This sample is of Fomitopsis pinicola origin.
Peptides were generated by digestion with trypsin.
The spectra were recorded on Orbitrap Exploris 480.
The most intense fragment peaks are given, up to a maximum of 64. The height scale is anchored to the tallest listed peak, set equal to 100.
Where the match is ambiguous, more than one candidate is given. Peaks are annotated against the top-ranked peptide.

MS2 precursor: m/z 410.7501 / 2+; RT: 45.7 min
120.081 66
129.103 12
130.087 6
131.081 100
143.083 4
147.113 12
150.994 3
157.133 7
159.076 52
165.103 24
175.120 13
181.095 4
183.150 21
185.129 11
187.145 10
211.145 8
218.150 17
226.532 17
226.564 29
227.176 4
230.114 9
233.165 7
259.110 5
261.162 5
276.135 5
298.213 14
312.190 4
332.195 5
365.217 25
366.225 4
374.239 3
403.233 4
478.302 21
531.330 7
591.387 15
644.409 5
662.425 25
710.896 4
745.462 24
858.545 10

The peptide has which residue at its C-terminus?
Lysine, i.e. K.

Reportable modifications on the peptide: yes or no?
No, nothing to report.

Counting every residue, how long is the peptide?
8 residues in total.

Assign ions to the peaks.
120.081 (imm F) | 129.103 (y1-H2O) | 130.087 (y1-NH3) | 131.081 (a2) | 143.083 (int(AA)) | 147.113 (y1) | 157.133 (int(AL-CO)) | 159.076 (b2) | 185.129 (int(AL)) | 218.150 (y2) | 227.176 (int(LL)) | 230.114 (b3) | 233.165 (int(LF-CO)) | 261.162 (int(LF)) | 298.213 (int(ALL)) | 332.195 (int(LFA)) | 365.217 (y3) | 478.302 (y4) | 591.387 (y5) | 662.425 (y6)

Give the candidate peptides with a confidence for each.
- SAALLFAK | very strong, 99%
Likely co-fragmented peptide: FQPLTLEVKR (3+, m/z 410.91): 175.120 (y1) | 276.135 (b2) | 531.330 (y4) | 644.409 (y5) | 745.462 (y6) | 858.545 (y7)